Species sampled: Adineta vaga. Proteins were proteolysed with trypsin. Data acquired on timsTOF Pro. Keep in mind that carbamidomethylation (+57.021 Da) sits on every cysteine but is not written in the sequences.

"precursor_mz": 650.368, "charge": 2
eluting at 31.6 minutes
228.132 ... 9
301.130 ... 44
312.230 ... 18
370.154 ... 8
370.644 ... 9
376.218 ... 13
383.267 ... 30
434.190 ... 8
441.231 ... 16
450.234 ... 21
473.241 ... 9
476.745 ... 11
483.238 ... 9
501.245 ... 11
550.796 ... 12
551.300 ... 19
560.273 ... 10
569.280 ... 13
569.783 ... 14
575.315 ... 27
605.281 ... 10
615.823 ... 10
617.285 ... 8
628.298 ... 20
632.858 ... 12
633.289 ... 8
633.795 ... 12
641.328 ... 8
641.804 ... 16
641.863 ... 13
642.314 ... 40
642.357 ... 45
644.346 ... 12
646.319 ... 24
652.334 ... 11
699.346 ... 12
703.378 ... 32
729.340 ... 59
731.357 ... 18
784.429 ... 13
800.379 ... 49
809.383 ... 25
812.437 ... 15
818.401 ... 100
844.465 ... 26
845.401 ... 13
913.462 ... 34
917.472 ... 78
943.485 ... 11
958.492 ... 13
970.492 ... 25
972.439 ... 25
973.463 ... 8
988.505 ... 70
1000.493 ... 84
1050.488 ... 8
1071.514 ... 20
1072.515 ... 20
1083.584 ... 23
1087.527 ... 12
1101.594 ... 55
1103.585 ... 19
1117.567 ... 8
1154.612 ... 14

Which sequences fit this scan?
{"VVLAVDQAQTGAK": "very strong"}

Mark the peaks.
312.23 b3
376.22 y4
383.27 b4
450.23 y9-H2O++
551.30 y11++
575.32 y6
641.86 prec-NH3++
703.38 y7
818.40 y8
917.47 y9
970.49 y10-H2O
988.51 y10
1083.58 y11-H2O
1101.59 y11
Probable co-eluting peptide: YHSLAPMYYR, charge 2, m/z 650.81; its peaks: b2 301.13, b4 501.25, y5 729.34, b7 800.38, y7 913.46, y8 1000.49